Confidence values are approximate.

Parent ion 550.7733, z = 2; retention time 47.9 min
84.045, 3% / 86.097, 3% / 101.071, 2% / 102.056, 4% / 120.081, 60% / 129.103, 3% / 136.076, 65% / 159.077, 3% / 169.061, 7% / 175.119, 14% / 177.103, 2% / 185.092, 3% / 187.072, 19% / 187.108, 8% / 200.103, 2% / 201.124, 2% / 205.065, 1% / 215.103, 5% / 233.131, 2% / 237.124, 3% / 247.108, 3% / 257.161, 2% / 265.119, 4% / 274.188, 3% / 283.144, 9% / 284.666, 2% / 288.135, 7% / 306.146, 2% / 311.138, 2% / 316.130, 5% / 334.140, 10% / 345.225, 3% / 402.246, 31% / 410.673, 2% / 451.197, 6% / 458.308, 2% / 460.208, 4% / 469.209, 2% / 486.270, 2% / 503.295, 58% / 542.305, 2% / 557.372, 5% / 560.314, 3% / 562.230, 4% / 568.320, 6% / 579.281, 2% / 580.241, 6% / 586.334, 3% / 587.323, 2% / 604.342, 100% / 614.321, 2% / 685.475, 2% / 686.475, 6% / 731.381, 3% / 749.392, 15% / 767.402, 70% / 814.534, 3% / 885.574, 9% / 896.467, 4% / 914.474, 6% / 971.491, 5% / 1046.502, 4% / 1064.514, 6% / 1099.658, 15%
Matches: {"EGFYTTGAVR": "99%"}
Mass error: +2.0 ppm
Explained intensity: 80%
Neutral mass: 1099.532 Da
Order taken from the database: none
Peaks accounted for: 175.12 y1; 274.19 y2; 345.23 y3; 402.25 y4; 503.30 y5; 604.34 y6; 767.40 y7; 914.47 y8; 971.49 y9; 187.07 b2; 334.14 b3; 257.16 y2-NH3; 486.27 y5-NH3; 586.33 y6-H2O; 749.39 y7-H2O; 896.47 y8-H2O; 169.06 b2-H2O; 316.13 b3-H2O; 580.24 b5-H2O; 102.06 a1; 159.08 a2; 306.15 a3; 237.12 internal YT-CO; 247.11 internal YT-H2O; 265.12 internal YT; 283.14 internal FY-CO; 311.14 internal FY; 469.21 internal GFYT; 84.05 imm(E-H2O); 120.08 imm(F); 136.08 imm(Y)

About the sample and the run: Sample species: Homo sapiens. Sample details: extract: MHC class I immunoprecipitated peptides. The peptides went into the measurement without being digested by a protease. The spectra were recorded on orbitrap.